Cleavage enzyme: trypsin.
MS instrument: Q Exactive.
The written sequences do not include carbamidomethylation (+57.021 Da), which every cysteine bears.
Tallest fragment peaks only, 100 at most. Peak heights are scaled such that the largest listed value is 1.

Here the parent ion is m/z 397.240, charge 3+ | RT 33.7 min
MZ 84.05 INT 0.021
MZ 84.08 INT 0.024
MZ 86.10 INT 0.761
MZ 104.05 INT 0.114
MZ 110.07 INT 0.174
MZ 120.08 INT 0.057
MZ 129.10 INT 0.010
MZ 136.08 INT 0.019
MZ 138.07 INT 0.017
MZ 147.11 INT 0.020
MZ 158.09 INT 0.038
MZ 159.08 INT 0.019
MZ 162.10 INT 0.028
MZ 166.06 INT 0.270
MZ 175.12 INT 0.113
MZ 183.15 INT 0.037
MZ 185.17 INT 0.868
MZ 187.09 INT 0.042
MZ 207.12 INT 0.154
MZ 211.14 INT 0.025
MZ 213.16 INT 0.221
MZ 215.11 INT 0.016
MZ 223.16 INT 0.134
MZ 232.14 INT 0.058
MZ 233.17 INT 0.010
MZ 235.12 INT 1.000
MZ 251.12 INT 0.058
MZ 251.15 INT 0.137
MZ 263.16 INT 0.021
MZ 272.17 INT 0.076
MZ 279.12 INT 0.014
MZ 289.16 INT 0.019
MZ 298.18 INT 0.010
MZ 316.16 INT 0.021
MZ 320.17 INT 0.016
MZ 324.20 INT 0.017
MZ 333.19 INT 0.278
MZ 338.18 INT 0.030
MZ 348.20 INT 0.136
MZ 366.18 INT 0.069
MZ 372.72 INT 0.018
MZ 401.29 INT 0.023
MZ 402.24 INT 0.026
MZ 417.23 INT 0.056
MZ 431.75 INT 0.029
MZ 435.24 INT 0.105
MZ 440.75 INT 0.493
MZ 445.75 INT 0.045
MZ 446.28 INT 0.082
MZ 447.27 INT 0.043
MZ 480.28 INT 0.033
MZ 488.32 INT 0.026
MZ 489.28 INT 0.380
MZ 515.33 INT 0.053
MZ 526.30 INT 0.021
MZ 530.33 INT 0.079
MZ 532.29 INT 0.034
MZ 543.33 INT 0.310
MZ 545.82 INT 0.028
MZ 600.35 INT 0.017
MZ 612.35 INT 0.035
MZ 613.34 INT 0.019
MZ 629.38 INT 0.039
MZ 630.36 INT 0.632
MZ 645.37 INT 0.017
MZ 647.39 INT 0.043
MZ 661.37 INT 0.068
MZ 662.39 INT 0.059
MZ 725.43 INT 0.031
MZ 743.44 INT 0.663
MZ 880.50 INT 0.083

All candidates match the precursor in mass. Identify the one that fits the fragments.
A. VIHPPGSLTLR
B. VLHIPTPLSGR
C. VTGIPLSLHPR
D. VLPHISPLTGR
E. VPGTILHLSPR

Answer D: VLPHISPLTGR. b and y ions with a match: 6 for A, 6 for B, 3 for C, 17 for D and 3 for E.

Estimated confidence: secure, 99%
Annotation: 235.12 -> PH internal, 185.17 -> a2, 86.10 -> imm. L/I, 743.44 -> y7, 630.36 -> y6, 440.75 -> y8++, 489.28 -> y9++, 543.33 -> y5, 333.19 -> y3, 213.16 -> b2, 110.07 -> imm. H, 207.12 -> PH-CO internal, 251.15 -> HI internal, 348.20 -> LPH internal, 223.16 -> HI-CO internal, 175.12 -> y1, 435.24 -> PHIS internal, 880.50 -> y8, 446.28 -> y4, 272.17 -> y5++, 232.14 -> y2, 647.39 -> b6, 447.27 -> b4, 629.38 -> b6-H2O, 158.09 -> y1-NH3, 183.15 -> LP-CO internal, 612.35 -> y6-H2O, 532.29 -> PHISP internal, 480.28 -> y9-H2O++, 725.43 -> y7-H2O, 338.18 -> HIS internal, 431.75 -> y8-H2O++, 545.82 -> y10++, 211.14 -> LP internal, 316.16 -> y3-NH3, 526.30 -> y5-NH3, 263.16 -> y5-H2O++, 613.34 -> y6-NH3, 159.08 -> TG internal, 372.72 -> b7++, 645.37 -> PHISPL internal, 324.20 -> b6++, 320.17 -> HIS-H2O internal, 215.11 -> y2-NH3, 298.18 -> ISP internal